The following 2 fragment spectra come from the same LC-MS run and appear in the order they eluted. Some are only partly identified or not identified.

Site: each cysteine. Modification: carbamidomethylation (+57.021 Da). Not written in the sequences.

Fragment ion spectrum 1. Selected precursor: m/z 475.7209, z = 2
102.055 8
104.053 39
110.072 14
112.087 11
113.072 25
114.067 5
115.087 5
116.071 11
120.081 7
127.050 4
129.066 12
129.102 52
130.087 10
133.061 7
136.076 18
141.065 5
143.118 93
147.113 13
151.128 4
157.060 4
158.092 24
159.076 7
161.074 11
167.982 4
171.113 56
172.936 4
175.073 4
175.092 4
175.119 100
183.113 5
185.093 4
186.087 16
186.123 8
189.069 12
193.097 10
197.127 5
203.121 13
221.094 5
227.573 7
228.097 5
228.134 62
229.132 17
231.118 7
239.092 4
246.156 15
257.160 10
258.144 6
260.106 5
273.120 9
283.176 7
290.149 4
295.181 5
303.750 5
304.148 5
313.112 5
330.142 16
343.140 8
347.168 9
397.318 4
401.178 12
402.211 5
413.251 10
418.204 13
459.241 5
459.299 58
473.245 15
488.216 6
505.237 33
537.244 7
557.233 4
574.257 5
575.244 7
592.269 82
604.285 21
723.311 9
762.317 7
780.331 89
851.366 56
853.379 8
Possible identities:
#1 AVM(+15.99)QSQDR (0.75)
Fragment annotation:
mz,ion
104.05,immonium M
112.09,immonium R-NH3
143.12,a2
158.09,y1-NH3
171.11,b2
175.12,y1
273.12,y2-NH3
290.15,y2
401.18,y3-NH3
418.20,y3
505.24,y4
762.32,y6-H2O
780.33,y6

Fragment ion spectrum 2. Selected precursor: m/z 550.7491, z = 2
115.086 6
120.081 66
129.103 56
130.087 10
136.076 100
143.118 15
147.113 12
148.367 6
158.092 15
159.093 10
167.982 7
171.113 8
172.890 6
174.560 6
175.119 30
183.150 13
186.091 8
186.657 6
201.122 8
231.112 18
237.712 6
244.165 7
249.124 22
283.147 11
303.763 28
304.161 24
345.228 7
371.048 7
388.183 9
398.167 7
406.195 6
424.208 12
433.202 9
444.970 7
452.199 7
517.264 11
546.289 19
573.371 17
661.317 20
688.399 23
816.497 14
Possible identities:
#1 EFYDIEER (0.90)
Precursor error: +1.3 ppm
Explained intensity: 45%
Cleavages seen: 5 of 7
Fragment annotation:
mz,ion
120.08,immonium F
136.08,immonium Y
158.09,y1-NH3
175.12,y1
249.12,a2
304.16,y2
433.20,y3
546.29,y4
661.32,y5

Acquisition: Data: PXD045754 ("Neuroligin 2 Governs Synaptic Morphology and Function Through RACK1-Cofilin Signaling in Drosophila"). Sample from Drosophila melanogaster. Sample conditions: extract: affinity pull-down. Proteins were subjected to digestion with trypsin. Peptides were fragmented with HCD and the spectra were recorded on Q Exactive.